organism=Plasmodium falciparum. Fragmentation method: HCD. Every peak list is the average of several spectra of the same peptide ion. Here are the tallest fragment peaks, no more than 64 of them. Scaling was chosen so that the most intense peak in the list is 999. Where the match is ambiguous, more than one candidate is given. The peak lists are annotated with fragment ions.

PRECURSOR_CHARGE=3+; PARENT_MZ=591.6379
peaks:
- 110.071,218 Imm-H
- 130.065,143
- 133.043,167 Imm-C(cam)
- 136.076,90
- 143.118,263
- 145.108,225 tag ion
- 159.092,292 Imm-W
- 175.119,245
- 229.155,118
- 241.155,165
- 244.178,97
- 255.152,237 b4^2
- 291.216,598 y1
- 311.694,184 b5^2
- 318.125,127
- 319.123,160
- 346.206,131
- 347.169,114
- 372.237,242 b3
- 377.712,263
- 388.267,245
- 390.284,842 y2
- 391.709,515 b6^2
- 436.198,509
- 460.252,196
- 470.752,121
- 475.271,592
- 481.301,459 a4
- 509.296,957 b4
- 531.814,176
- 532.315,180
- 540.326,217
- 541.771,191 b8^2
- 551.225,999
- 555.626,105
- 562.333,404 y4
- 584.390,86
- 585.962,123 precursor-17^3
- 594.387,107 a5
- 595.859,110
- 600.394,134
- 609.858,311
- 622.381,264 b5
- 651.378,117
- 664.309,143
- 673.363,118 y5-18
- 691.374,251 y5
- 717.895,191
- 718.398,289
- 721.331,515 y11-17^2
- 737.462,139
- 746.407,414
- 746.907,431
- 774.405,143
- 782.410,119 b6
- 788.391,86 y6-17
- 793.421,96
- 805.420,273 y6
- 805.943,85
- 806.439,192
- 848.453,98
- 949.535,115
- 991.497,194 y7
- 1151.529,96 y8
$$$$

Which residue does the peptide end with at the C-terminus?
Lysine, written K.

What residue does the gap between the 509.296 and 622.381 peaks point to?
For a gap of 113.085, the match is leucine or isoleucine (L/I), with residue mass 113.084.

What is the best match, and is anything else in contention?
(itraq4)-GIGHIC(cam)WNEGDVK(itraq4)
Posterior probability: 0.99
Other candidates: none found

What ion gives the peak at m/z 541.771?
The ion b8^2 gives the peak at m/z 541.771; it corresponds to the first 8 residues (GIGHICWN), charge 2+.